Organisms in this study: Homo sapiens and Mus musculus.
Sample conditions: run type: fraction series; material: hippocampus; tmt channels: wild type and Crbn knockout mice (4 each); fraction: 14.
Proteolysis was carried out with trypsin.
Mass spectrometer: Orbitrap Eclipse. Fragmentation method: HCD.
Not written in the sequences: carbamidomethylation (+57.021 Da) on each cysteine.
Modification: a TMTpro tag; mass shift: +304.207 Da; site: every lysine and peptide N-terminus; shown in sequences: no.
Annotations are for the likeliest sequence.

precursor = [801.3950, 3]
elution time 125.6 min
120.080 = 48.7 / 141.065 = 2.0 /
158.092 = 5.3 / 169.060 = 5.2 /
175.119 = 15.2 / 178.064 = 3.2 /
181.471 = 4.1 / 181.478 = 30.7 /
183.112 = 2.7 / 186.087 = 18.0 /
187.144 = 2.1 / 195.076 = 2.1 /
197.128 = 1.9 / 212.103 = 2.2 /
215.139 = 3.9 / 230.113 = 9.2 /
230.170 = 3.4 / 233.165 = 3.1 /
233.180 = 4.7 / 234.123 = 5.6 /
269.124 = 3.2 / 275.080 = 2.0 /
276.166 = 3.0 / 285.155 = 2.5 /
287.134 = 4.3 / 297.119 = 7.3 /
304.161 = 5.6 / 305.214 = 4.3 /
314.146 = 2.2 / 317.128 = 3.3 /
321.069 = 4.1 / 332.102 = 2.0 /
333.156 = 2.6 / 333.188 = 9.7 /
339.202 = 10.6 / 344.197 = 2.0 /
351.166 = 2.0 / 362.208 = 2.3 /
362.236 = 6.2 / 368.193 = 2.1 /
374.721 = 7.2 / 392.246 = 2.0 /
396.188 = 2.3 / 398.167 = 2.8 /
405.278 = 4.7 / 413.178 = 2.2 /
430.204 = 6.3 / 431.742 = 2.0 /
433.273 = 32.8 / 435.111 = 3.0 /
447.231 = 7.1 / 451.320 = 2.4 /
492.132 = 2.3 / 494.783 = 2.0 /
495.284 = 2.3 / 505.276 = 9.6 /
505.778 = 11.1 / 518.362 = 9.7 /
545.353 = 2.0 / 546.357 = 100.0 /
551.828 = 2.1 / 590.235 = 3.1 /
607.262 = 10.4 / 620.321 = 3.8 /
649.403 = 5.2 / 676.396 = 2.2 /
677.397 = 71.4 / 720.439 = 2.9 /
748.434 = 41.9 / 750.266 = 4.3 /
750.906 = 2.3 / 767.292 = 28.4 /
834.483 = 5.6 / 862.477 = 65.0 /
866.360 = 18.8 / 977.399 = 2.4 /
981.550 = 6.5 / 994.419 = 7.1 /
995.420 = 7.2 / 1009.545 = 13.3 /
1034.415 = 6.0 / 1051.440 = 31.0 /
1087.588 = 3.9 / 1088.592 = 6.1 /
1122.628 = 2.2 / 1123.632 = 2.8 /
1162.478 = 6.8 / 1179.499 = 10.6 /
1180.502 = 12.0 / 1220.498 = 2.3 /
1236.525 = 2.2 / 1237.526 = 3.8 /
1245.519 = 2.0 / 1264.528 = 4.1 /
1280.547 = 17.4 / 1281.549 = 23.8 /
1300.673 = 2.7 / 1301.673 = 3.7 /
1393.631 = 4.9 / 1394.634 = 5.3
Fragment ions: 120.080: Imm-F, 158.092: y1-17, 175.119: y1, 186.087: int(AN), 187.144: int(LT-28), 197.128: int(LT-18), 212.103: int(TQ-18), 215.139: int(LT), 230.113: int(TQ), 269.124: int(TQG-18), 275.080: int(CN), 276.166: y2, 285.155: int(GQV), 287.134: int(TQG), 305.214: cleaved tag, 314.146: int(QGQ), 317.128: int(MAN), 321.069: int(CC), 332.102: int(CNG), 333.156: int(ANF), 333.188: y3, 344.197: int(FLT-18), 362.208: int(FLT), 362.236: b1, 405.278: a2, 430.204: y4-17, 433.273: b2, 435.111: int(CCN), 447.231: y4, 492.132: int(CCNG), 518.362: a3, 546.357: b3, 590.235: y5-17, 607.262: y5, 649.403: a4, 677.397: b4, 720.439: a5, 748.434: b5, 750.266: y6-17, 767.292: y6, 834.483: a6, 862.477: b6, 866.360: y7, 977.399: y8-17, 981.550: a7, 994.419: y8, 995.420: y8 13C, 1009.545: b7, 1034.415: y9-17, 1051.440: y9, 1122.628: b8, 1123.632: b8 13C, 1162.478: y10-17, 1179.499: y10, 1180.502: y10 13C, 1280.547: y11, 1281.549: y11 13C, 1393.631: y12, 1394.634: y12 13C
Best match: GALMANFLTQGQVCCNGTR (prob. 99%)
Precursor mass error: +0.3 ppm | Intensity explained: 80% | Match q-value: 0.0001